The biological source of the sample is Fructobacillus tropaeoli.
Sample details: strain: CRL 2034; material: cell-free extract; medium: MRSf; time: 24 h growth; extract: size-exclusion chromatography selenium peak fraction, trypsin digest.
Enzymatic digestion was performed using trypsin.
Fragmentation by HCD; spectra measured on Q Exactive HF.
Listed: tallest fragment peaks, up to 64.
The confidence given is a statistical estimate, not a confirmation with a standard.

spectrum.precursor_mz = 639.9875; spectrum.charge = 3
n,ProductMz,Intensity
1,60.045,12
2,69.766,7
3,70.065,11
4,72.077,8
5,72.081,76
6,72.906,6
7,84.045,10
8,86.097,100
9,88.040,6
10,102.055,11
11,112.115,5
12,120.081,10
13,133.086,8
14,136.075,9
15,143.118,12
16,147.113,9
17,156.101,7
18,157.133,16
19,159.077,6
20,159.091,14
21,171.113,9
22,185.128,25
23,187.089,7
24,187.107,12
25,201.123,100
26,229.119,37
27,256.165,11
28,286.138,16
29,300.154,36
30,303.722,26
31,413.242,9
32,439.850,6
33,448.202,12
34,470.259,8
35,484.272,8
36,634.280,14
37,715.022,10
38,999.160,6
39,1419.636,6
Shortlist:
  DIAIAVDVASSELWDADK	90%
Molecular formula: C84H132N20O31 | Calculated monoisotopic mass: 1916.9367 Da | Error: +2.0 ppm | Intensity explained: 78% | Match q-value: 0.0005 | Protein match: Enolase (eno, A0A3F3HFR4) | Observed mass: 1916.941 Da | Stretches of unproven order: D1-I2, V6-L13, D15-D17
Marked peaks: a2 at 201.123 | imm. L/I at 86.097 | imm. V at 72.081 | b2 at 229.119 | b3 at 300.154 | int IA at 185.128 | int AVD at 286.138 | int IA-CO at 157.133 | imm. W at 159.091 | y5 at 634.280 | int AV-CO at 143.118 | imm. S at 60.045 | y4 at 448.202 | imm. E at 102.055 | int AIA at 256.165 | imm. E-H2O at 84.045 | y1 at 147.113 | int AV at 171.113 | b4 at 413.242 | b5 at 484.272 | int AS at 159.077 | a1 at 88.040